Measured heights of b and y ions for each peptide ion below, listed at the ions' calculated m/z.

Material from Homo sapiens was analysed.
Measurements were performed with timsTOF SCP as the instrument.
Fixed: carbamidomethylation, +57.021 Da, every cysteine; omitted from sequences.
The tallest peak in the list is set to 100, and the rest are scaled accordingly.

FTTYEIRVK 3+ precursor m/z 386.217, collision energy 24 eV
402.282;50 y3
404.240;72 y6^2
505.287;100 y8^2
515.366;37 y4
644.409;71 y5
807.472;54 y6

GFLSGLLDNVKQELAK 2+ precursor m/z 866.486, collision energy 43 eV
205.097;55 b2
218.150;56 y2
318.181;51 b3
331.234;45 y3
405.213;100 b4
460.277;100 y4
462.235;47 b5
575.319;85 b6
588.335;30 y5
688.403;45 b7
716.430;21 y6
815.499;75 y7
929.541;63 y8
1016.541;52 b10
1044.568;59 y9
1144.636;42 b11
1157.652;24 y10
1270.737;22 y11

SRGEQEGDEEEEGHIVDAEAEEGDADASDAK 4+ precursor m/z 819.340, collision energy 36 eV
333.177;54 y3
396.672;66 y8^2
420.209;72 y4
425.183;89 y9^2
489.704;98 y10^2
491.246;41 y5
554.225;44 y11^2
606.273;80 y6
623.745;100 b11^2
677.310;59 y7
785.306;60 b14^2
792.337;88 y8
841.848;47 b15^2
849.358;56 y9
859.354;49 b8
891.382;53 b16^2
948.896;48 b17^2
950.414;53 y19^2
978.401;53 y10
984.414;53 b18^2
988.397;35 b9
1048.936;70 b19^2
1084.454;66 b20^2
1107.444;13 y11
1117.439;28 b10
1148.975;31 b21^2
1213.497;69 b22^2

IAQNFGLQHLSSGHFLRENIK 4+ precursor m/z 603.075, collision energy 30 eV
313.187;41 b3
374.240;89 y3
505.264;100 b9^2
528.801;77 y8^2
574.298;8 b5
644.344;69 y11^2
700.886;92 y12^2
769.415;89 y13^2
772.468;50 y6
833.445;66 y14^2
889.987;87 y15^2
918.497;94 y16^2
919.536;15 y7
992.032;78 y17^2
1009.521;19 b9
1049.053;44 y18^2
1056.595;66 y8

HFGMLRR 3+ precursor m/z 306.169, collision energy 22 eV
285.135;52 b2
288.176;40 y4^2
316.687;100 y5^2
342.156;38 b3
390.221;76 y6^2
632.366;56 y5

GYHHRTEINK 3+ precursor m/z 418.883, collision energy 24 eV
358.151;78 b3
441.204;98 b7^2
449.249;97 y7^2
497.746;100 b8^2
517.778;80 y8^2
599.310;86 y9^2
651.311;48 b5
752.359;56 b6

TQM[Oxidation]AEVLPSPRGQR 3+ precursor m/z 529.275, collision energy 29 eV
230.114;51 b2
377.149;53 b3
455.764;53 y8^2
505.299;88 y9^2
569.820;67 y10^2
577.229;38 b5
605.339;54 y11^2
678.856;100 y12^2
797.438;53 y7

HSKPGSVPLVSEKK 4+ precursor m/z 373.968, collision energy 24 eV
275.208;79 y2
347.188;84 b7^2
353.193;61 b3
395.714;96 b8^2
404.250;73 y3
450.246;7 b4
452.256;96 b9^2
491.282;100 y4
507.267;62 b5
590.351;83 y5
594.299;28 b6
693.368;35 b7
703.435;49 y6